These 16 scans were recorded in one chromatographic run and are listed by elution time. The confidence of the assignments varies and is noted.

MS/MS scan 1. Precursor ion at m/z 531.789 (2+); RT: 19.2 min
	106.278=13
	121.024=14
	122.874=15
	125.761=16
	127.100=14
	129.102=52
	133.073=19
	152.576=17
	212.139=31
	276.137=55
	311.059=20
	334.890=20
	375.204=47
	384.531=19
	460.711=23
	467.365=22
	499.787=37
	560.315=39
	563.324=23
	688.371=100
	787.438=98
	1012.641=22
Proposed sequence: M[Oxidation]KVQAISNR, probability 0.50
Marked peaks: 560.315 [y_5], 688.371 [y_6], 787.438 [y_7], 276.137 [b_2], 375.204 [b_3], 212.139 [b_2-64], 499.787 [parent-64^2]

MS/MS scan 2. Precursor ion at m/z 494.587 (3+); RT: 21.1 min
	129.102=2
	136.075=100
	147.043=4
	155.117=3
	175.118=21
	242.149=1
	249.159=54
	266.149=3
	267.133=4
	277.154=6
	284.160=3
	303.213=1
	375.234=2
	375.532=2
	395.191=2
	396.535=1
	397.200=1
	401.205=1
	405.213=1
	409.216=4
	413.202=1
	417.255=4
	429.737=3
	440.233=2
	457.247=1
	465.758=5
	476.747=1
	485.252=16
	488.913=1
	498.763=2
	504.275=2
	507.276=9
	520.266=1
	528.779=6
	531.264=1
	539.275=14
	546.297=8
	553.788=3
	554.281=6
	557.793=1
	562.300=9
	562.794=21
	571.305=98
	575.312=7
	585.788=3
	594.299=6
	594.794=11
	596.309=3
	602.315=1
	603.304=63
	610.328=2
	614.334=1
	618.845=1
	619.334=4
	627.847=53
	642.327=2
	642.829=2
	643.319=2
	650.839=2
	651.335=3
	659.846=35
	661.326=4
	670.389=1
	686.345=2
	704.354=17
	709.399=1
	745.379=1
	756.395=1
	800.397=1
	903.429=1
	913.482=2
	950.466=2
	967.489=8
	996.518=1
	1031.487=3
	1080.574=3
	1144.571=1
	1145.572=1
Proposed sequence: YLQM[Oxidation]IRDENKR, probability 0.99
Marked peaks: 175.118 [y_1], 303.213 [y_2], 417.255 [y_3], 546.297 [y_4], 661.326 [y_5], 409.216 [y_6^2], 465.758 [y_7^2], 539.275 [y_8^2], 603.304 [y_9^2], 659.846 [y_10^2], 440.233 [y_10^3], 277.154 [b_2], 405.213 [b_3], 643.319 [y_5-18], 800.397 [y_6-17], 913.482 [y_7-17], 457.247 [y_7-17^2], 507.276 [y_8-64^2], 571.305 [y_9-64^2], 594.299 [y_9-18^2], 594.794 [y_9-17^2], 627.847 [y_10-64^2], 650.839 [y_10-18^2], 651.335 [y_10-17^2], 249.159 [a_2], 488.913 [parent-17^3], 242.149 [LQ internal], 136.075 [immonium Y]

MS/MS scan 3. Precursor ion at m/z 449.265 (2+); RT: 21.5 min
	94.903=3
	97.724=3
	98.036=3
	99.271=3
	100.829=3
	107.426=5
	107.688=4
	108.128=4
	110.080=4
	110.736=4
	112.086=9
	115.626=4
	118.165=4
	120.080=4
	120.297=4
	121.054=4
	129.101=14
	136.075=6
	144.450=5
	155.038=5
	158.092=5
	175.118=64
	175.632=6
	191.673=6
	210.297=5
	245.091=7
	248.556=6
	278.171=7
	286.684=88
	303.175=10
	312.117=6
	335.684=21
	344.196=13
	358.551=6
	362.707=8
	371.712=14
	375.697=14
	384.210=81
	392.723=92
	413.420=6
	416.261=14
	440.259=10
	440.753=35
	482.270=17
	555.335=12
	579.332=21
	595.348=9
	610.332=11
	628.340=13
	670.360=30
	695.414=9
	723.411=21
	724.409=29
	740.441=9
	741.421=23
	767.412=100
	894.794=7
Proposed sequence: IPDRIQR, probability 0.95
Marked peaks: 175.118 [y_1], 303.175 [y_2], 416.261 [y_3], 286.684 [y_4^2], 344.196 [y_5^2], 392.723 [y_6^2], 482.270 [b_4], 595.348 [b_5], 723.411 [b_6], 158.092 [y_1-17], 555.335 [y_4-17], 278.171 [y_4-17^2], 670.360 [y_5-17], 335.684 [y_5-17^2], 767.412 [y_6-17], 384.210 [y_6-17^2], 695.414 [a_6], 440.259 [parent-18^2], 440.753 [parent-17^2], 610.332 [PDRIQ internal], 112.086 [immonium R-17]

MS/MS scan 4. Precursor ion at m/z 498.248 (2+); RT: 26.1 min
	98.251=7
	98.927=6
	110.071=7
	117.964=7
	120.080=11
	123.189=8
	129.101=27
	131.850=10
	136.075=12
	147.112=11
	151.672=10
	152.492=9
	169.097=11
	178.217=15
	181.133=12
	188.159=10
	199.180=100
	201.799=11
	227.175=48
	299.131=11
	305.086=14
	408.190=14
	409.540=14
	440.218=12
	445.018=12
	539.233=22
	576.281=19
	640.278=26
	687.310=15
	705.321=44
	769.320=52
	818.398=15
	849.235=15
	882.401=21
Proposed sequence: ILETMGM[Oxidation]GK, probability 0.98
Marked peaks: 147.112 [y_1], 408.190 [y_4], 539.233 [y_5], 640.278 [y_6], 769.320 [y_7], 882.401 [y_8], 227.175 [b_2], 129.101 [y_1-18], 576.281 [y_6-64], 705.321 [y_7-64], 199.180 [a_2]

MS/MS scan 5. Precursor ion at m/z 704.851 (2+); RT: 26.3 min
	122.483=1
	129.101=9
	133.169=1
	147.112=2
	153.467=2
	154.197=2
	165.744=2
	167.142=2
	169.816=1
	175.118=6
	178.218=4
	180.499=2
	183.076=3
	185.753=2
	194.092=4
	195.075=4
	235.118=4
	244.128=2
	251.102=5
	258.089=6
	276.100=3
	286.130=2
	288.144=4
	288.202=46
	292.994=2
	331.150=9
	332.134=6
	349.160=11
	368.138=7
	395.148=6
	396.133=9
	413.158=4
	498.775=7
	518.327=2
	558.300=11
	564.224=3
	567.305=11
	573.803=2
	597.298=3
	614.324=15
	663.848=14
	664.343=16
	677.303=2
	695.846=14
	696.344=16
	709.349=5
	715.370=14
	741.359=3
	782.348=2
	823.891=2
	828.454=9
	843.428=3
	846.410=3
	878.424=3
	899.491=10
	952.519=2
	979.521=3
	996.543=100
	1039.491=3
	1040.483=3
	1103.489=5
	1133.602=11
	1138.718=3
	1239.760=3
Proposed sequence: QM[Oxidation]HPALTPNDLR, probability 0.99
Marked peaks: 175.118 [y_1], 288.202 [y_2], 614.324 [y_5], 715.370 [y_6], 828.454 [y_7], 899.491 [y_8], 996.543 [y_9], 498.775 [y_9^2], 1133.602 [y_10], 567.305 [y_10^2], 276.100 [b_2], 413.158 [b_3], 597.298 [y_5-17], 979.521 [y_9-17], 558.300 [y_10-18^2], 258.089 [b_2-18], 349.160 [b_3-64], 395.148 [b_3-18], 396.133 [b_3-17], 564.224 [b_5-17], 677.303 [b_6-17], 1103.489 [b_10-18], 695.846 [parent-18^2], 696.344 [parent-17^2], 235.118 [HP internal]

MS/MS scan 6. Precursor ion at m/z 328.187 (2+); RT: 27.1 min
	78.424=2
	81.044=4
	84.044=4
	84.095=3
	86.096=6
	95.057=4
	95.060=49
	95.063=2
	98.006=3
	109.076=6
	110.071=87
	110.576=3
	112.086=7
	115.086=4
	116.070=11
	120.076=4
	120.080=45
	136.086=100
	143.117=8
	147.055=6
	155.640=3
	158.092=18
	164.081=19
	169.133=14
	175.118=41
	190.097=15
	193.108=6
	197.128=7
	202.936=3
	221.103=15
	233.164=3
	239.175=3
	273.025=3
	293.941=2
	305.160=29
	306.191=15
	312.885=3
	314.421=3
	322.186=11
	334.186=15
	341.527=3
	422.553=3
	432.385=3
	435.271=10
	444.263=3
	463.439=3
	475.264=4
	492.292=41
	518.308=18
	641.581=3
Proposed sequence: no peptide assigned

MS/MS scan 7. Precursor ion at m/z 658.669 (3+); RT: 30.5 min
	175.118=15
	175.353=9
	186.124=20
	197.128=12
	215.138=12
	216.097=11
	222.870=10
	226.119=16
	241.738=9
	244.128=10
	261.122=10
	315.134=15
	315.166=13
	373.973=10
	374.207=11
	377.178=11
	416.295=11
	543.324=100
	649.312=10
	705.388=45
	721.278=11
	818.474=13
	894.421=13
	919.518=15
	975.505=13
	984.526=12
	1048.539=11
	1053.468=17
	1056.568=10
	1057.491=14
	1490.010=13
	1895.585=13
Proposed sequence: KDPYLYQM[Oxidation]TLSSDLKR, probability 0.90
Marked peaks: 175.118 [y_1], 416.295 [y_3], 705.388 [y_6], 818.474 [y_7], 919.518 [y_8], 244.128 [b_2], 1048.539 [y_9-18], 226.119 [b_2-18], 374.207 [PYL internal]

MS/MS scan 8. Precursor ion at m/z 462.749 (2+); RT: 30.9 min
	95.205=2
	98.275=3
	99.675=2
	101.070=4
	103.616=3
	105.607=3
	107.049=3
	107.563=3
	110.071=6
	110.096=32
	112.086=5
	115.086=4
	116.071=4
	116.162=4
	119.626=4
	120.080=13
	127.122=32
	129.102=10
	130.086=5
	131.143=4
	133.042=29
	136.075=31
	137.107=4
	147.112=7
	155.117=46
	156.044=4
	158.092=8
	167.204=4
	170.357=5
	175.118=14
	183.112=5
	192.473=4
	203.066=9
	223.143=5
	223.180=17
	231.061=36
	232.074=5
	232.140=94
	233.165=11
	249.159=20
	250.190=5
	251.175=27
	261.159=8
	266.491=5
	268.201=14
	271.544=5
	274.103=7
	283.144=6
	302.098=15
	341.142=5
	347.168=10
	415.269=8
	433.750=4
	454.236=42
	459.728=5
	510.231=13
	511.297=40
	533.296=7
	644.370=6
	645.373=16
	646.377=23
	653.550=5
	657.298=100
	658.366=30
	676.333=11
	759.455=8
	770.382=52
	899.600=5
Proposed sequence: no reliable match

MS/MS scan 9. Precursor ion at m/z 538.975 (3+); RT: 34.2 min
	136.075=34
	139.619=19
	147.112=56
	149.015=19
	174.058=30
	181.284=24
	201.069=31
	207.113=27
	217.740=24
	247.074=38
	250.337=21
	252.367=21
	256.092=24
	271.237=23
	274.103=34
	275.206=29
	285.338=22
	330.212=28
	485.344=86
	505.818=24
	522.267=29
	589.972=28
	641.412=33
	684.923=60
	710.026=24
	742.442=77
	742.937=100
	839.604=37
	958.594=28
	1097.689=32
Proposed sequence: MDSALEEKLLPLKK, probability 0.99
Marked peaks: 147.112 [y_1], 275.206 [y_2], 485.344 [y_4], 839.604 [y_7], 1097.689 [y_9], 641.412 [y_11^2], 684.923 [y_12^2], 742.442 [y_13^2], 247.074 [b_2], 256.092 [DSA-18 internal], 274.103 [DSA internal], 742.937 [y_13^2 M+1]

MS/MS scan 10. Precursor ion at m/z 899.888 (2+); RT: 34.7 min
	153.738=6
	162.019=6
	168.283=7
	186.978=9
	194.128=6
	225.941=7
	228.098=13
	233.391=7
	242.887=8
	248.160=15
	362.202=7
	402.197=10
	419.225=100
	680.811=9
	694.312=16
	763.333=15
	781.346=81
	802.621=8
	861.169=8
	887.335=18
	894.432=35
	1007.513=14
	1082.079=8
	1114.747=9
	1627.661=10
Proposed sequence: no confident match

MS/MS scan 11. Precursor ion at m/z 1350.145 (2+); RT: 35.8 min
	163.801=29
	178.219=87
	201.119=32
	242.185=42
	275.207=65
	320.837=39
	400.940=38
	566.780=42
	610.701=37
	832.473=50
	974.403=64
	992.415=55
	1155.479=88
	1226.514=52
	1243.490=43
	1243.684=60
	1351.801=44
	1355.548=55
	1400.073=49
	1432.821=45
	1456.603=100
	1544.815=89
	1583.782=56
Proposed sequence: ATSTMEFSHYAETPSNISEEVIKK, probability 0.90
Marked peaks: 275.207 [y_2], 832.473 [y_7], 1243.684 [y_11], 1544.815 [y_14], 992.415 [b_9], 1155.479 [b_10], 1226.514 [b_11], 1355.548 [b_12], 1456.603 [b_13], 974.403 [b_9-18], 242.185 [IK internal]

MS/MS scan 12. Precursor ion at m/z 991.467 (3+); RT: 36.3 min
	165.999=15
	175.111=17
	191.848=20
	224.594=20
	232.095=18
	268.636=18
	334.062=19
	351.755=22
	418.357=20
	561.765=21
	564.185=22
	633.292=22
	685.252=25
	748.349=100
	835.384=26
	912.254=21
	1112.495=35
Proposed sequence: QPEEM[Oxidation]AIVGNKLYVANSGGYSPPDYEK, probability 0.60
Marked peaks: 748.349 [y_6], 835.384 [y_7], 1112.495 [y_10], 633.292 [y_5-18], 685.252 [b_6-17]

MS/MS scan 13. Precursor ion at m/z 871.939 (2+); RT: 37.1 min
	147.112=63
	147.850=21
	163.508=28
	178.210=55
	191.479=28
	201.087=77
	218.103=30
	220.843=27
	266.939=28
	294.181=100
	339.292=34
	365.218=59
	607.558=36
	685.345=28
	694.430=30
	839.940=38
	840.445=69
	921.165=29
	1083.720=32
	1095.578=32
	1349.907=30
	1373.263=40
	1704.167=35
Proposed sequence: EAVNSFDKM[Oxidation]NILAFK, probability 0.90
Marked peaks: 147.112 [y_1], 294.181 [y_2], 365.218 [y_3], 1095.578 [y_9], 201.087 [b_2], 839.940 [parent-64^2], 840.445 [parent-64^2 M+1]

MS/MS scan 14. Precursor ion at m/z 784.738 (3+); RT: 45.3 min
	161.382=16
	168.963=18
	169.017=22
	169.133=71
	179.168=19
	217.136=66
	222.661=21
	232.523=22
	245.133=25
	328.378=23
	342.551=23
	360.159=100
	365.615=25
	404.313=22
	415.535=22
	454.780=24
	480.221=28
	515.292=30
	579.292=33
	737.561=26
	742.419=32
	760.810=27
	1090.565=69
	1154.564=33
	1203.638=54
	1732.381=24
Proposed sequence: IMDILQDQKINSFNLVTGM[Oxidation]R, probability 0.90
Marked peaks: 480.221 [y_4], 579.292 [y_5], 1154.564 [y_10], 245.133 [b_2], 360.159 [b_3], 515.292 [y_5-64], 742.419 [y_7-64], 1090.565 [y_10-64], 217.136 [a_2]

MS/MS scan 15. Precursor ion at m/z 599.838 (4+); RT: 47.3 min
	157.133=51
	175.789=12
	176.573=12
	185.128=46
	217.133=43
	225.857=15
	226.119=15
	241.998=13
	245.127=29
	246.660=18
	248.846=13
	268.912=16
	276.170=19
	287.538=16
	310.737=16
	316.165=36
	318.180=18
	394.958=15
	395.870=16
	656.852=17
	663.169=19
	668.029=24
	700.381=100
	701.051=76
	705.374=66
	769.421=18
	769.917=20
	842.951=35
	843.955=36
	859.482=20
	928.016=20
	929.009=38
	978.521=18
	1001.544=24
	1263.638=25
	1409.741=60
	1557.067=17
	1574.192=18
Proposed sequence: LAIPFAVFKPTGLGRFELYEK, probability 0.90
Marked peaks: 656.852 [y_11^2], 1409.741 [y_12], 705.374 [y_12^2], 769.421 [y_13^2], 842.951 [y_14^2], 928.016 [y_16^2], 1001.544 [y_17^2], 668.029 [y_17^3], 700.381 [y_18^3], 185.128 [b_2], 157.133 [a_2], 217.133 [PF-28 internal], 245.127 [PF internal], 276.170 [FK internal], 316.165 [PFA internal], 318.180 [FAV internal], 769.917 [y_13^2 M+1]

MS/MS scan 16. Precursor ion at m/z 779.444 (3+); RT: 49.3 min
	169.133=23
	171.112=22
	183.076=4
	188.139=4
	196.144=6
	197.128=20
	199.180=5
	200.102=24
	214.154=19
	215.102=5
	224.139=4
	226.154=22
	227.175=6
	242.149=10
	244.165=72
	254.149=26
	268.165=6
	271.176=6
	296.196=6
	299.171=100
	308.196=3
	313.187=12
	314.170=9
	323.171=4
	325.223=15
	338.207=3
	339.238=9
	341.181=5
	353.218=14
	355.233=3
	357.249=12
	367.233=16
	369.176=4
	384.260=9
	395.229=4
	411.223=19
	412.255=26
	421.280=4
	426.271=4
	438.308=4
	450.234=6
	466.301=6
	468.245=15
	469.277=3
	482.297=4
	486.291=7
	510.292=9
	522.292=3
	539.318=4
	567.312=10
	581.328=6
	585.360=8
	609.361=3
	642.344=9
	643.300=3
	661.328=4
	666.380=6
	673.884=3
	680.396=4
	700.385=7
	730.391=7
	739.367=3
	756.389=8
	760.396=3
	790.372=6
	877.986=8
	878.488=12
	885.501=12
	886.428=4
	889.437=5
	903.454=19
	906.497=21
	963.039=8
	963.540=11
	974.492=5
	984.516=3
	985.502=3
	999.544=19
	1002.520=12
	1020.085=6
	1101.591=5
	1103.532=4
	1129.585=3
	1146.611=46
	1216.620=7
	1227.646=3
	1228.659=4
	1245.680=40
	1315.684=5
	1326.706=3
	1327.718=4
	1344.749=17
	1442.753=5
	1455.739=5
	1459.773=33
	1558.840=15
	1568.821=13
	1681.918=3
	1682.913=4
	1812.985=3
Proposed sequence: VAQIIGPVVDVVFNGKDVELPK, probability 0.99
Marked peaks: 244.165 [y_2], 357.249 [y_3], 486.291 [y_4], 585.360 [y_5], 700.385 [y_6], 885.501 [y_8], 999.544 [y_9], 1146.611 [y_10], 1245.680 [y_11], 1344.749 [y_12], 1459.773 [y_13], 730.391 [y_13^2], 1558.840 [y_14], 877.986 [y_16^2], 906.497 [y_17^2], 963.039 [y_18^2], 171.112 [b_2], 299.171 [b_3], 412.255 [b_4], 226.154 [y_2-18], 339.238 [y_3-18], 1129.585 [y_10-17], 1228.659 [y_11-17], 1327.718 [y_12-17], 1442.753 [y_13-17], 395.229 [b_4-17], 271.176 [a_3], 384.260 [a_4], 169.133 [PV-28 internal], 197.128 [PV internal], 199.180 [II-28 internal], 200.102 [AQ internal], 214.154 [QI-28 internal], 215.102 [VD internal], 227.175 [II internal], 242.149 [QI internal], 254.149 [GPV internal], 268.165 [IGP internal], 296.196 [PVV internal], 313.187 [AQI internal], 314.170 [VVD internal], 353.218 [GPVV internal], 355.233 [QII internal], 367.233 [IGPV internal], 411.223 [PVVD internal], 426.271 [AQII internal], 510.292 [PVVDV internal], 609.361 [PVVDVV internal], 878.488 [y_16^2 M+1], 963.540 [y_18^2 M+1]

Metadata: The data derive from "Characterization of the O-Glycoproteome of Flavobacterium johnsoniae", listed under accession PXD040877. The biological source of the sample is Flavobacterium johnsoniae UW101. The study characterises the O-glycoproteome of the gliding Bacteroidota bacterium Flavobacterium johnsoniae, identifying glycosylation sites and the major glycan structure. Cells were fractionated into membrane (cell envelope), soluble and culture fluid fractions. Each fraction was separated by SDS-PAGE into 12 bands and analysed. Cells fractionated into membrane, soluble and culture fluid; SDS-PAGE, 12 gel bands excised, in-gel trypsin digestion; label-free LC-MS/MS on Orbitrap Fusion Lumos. The sample: strain: UW101; extract: SDS-PAGE gel bands, trypsin digest. Digestion was done with trypsin. The experiment used Orbitrap Fusion Lumos as its mass spectrometer.